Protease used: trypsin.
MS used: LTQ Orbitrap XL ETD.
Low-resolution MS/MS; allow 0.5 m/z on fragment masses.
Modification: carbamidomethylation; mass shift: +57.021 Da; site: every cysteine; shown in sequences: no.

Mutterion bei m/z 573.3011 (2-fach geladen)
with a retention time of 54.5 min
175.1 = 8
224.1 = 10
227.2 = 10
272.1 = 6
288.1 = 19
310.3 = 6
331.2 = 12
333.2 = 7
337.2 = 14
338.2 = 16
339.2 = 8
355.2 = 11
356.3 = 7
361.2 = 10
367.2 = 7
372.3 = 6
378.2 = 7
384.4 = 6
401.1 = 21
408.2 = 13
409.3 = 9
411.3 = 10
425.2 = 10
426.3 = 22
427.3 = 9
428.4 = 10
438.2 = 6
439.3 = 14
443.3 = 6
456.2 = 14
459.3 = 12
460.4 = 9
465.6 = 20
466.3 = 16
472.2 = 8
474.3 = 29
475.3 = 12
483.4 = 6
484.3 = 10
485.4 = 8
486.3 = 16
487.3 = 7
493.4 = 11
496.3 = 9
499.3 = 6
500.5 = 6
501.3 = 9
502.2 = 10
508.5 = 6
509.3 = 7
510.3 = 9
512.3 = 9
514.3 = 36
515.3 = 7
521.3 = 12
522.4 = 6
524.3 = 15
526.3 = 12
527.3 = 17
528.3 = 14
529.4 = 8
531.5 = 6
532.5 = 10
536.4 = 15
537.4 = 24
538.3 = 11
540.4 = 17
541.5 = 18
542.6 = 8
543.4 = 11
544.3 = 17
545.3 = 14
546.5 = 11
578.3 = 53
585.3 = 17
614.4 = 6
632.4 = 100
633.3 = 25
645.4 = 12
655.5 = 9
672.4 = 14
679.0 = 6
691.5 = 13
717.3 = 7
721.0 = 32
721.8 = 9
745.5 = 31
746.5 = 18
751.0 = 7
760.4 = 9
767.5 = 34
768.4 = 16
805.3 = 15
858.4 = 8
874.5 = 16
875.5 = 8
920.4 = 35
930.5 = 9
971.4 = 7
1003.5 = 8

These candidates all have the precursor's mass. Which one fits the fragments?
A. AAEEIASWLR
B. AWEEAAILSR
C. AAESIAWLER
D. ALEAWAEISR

A (AAEEIASWLR).

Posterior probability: 0.99
What each peak is:
632.4: y(5)+
514.3: b(5)+
745.5: y(6)+
474.3: y(3)+
633.3: y(5)+ M+1
401.1: b(4)+
288.1: y(2)+
746.5: y(6)+ M+1
585.3: b(6)+
544.3: y(4)-NH3+
874.5: y(7)+
456.2: y(3)-H2O+
672.4: b(7)+
475.3: y(3)+ M+1
543.4: y(4)-H2O+
496.3: b(5)-H2O+
858.4: b(8)+
1003.5: y(8)+
175.1: y(1)+
875.5: y(7)+ M+1
515.3: b(5)+ M+1
971.4: b(9)+
614.4: y(5)-H2O+
272.1: b(3)+